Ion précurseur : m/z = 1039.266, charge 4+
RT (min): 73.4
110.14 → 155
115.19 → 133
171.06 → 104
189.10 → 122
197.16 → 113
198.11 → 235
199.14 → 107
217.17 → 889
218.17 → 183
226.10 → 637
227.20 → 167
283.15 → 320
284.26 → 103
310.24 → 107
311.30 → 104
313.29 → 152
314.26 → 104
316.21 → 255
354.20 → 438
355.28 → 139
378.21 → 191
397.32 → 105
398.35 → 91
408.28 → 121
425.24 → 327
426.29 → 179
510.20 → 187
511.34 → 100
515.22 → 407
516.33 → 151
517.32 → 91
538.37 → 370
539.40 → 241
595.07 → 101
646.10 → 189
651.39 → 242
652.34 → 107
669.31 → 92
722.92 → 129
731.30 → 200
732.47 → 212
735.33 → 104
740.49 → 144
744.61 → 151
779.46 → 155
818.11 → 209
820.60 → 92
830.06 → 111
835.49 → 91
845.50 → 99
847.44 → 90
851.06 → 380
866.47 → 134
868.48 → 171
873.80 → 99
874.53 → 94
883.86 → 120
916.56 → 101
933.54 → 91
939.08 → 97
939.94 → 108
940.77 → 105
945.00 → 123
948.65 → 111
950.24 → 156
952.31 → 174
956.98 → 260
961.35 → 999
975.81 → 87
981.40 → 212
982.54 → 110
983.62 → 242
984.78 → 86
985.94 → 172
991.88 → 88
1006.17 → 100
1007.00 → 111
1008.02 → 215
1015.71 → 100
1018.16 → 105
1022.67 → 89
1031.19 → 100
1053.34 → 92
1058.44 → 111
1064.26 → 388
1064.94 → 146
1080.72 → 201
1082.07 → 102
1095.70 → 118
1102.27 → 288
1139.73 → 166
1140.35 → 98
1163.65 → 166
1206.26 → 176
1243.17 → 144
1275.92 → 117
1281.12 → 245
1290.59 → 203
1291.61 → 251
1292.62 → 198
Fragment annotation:
mz,ion
378.21,y3
515.22,y4
731.30,y6
868.48,y7
981.40,y8
1290.59,y11
217.17,b2
316.21,b3
669.31,b7
740.49,b8
1031.19,b21^2
1140.35,b23^2
651.39,b7-H2O
835.49,b9-H2O
189.10,a2
110.14,H immonium
516.33,y4 isotope
652.34,b7-H2O isotope
982.54,y8 isotope
Putative IDs: {"TDVPQGAAILGAISGAHHVHQM[Oxidation]AEHYGVPVILHTDHC[Carbamidomethyl]AK": "high, 90%"}
Formula: C181H281N55O54S2
Calculated mass: 4153.0374 Da
Explained intensity: 22%
Backbone bonds with an ion: 12 of 38

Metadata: Proteins were subjected to digestion with trypsin. The instrument used was Orbitrap Fusion Lumos. Fragment masses are of low resolution, good to about 0.5 m/z.